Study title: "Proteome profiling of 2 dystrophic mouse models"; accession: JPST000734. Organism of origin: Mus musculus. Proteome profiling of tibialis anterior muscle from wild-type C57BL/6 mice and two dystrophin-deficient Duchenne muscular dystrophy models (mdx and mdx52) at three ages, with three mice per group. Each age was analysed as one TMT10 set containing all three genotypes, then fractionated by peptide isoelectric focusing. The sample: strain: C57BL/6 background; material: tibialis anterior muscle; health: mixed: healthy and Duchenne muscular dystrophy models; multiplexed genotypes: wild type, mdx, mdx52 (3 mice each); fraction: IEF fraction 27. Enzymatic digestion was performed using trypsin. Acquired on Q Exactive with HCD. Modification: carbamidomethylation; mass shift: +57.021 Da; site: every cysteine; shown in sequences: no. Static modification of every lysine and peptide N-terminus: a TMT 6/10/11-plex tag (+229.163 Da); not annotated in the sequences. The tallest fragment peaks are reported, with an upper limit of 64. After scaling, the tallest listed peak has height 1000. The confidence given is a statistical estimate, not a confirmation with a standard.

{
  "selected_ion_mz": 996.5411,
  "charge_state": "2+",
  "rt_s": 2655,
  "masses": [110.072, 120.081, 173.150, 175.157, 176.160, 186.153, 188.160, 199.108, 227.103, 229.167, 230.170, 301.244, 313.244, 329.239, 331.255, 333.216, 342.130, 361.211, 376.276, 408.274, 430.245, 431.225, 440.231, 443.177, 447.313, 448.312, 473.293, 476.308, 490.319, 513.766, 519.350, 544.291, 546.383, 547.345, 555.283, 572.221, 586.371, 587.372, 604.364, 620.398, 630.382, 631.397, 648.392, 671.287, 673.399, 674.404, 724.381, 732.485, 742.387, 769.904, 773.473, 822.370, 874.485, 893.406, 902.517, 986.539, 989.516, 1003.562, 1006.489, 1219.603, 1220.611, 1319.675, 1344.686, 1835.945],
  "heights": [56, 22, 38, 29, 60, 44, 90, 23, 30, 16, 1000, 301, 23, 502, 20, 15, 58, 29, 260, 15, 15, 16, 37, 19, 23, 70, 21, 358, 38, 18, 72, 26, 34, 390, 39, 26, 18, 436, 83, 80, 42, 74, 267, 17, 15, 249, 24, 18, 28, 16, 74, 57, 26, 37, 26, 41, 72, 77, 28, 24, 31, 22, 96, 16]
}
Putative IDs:
  VFATPEDTEVSPNK, very strong
Modified residues: only the fixed ones
Monoisotopic mass: 1991.0617 Da
Intensity explained: 81%
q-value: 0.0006
Protein match: Basal cell adhesion molecule (Bcam, Q9R069)
Position in protein: 136-149
Species: Mus musculus
Assigned peaks: 120.08 is imm(F) | 199.11 is int TP | 227.10 is int PE | 230.17 is tag ion | 301.24 is a1 | 329.24 is b1 | 342.13 is int PED | 376.28 is y1 | 443.18 is int TPED | 448.31 is a2 | 473.29 is y2-NH3 | 476.31 is b2 | 490.32 is y2 | 519.35 is a3 | 547.35 is b3 | 572.22 is int PEDTE | 587.37 is y3 | 620.40 is a4 | 630.38 is b4-H2O | 648.39 is b4 | 671.29 is int PEDTEV | 674.40 is y4 | 773.47 is y5 | 874.49 is b6 | 902.52 is y6 | 986.54 is y7-NH3 | 989.52 is b7 | 1003.56 is y7 | 1219.60 is b9 | 1220.61 is b9 iso1 | 1344.69 is y10